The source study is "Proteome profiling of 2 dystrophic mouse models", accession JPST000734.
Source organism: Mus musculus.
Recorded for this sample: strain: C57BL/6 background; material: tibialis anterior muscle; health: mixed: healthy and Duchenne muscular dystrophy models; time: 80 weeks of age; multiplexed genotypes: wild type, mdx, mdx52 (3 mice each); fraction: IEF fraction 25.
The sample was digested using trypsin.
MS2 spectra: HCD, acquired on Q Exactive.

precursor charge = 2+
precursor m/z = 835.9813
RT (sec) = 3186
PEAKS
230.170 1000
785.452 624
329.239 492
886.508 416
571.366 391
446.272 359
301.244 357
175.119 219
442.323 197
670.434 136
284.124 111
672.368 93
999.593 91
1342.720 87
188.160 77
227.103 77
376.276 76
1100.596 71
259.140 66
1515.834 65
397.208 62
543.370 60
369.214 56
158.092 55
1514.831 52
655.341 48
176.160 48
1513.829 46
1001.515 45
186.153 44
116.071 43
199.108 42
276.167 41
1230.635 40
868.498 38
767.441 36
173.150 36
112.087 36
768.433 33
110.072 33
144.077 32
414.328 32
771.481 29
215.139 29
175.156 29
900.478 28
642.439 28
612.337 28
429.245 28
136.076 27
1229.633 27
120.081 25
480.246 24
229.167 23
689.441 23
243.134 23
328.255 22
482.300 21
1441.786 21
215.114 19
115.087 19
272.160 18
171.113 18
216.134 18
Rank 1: (+229.16)-VLEVTDLPEGITR [confident]
Formula: C71[13C]4H128N17[15N]O24
Theoretical neutral mass: 1669.9453 Da
Error: +1.6 ppm
Intensity explained: 85%
Cleavages seen: 10 of 12
From protein: R3H domain-containing protein 2 (R3hdm2, Q80TM6)
Organism: Mus musculus
Order not fixed by the main ion series: P8-E9, G10-I11
Peak identities: 175.12 y1, 276.17 y2, 446.27 y4, 672.37 y6, 785.45 y7, 900.48 y8, 1100.60 y10, 1229.63 y11, 1342.72 y12, 329.24 b1, 442.32 b2, 571.37 b3, 670.43 b4, 771.48 b5, 886.51 b6, 999.59 b7, 158.09 y1-NH3, 259.14 y2-NH3, 429.25 y4-NH3, 655.34 y6-NH3, 767.44 y7-H2O, 868.50 b6-H2O, 301.24 a1, 414.33 a2, 543.37 a3, 642.44 a4, 171.11 int. GI, 199.11 int. PE-CO, 215.14 int. IT, 227.10 int. PE, 243.13 int. LE, 272.16 int. GIT, 284.12 int. PEG, 397.21 int. LPEG, 112.09 imm. R-NH3, 230.17 intact tag, 1230.64 y11 iso1